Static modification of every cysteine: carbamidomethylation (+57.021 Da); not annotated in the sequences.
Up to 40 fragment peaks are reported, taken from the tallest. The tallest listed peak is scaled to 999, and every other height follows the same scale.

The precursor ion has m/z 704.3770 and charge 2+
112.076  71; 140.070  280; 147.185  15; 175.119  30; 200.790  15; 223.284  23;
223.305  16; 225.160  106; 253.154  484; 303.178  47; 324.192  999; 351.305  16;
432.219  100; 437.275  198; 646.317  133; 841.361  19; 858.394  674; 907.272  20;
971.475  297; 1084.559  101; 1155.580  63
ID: [+42.0106]-PLTKIGDM[+15.9949]YRR 0.90
Molecular formula: C61H102N18O18S
Precursor mass error: +3.9 ppm
Intensity explained: 28%
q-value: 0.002
Protein match: Dual specificity protein phosphatase (dusP, A0A060HNU4)
Species: Nitrososphaera viennensis
What each peak is: y1 (175.119), y9 (1155.580), b1 (140.070), b2 (253.154), a1 (112.076), a2 (225.160)

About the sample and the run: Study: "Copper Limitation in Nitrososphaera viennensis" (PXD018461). Organism(s): Nitrososphaera viennensis EN76. Experimental condition: strain: EN76; material: cells; treatment: copper limitation (TETA chelator); time: 13 days; extract: TRIzol protein extract. Cleaved with trypsin. What were the spectra measured on? Q Exactive Plus. Charge deconvolution was applied to those fragments whose charge was readable.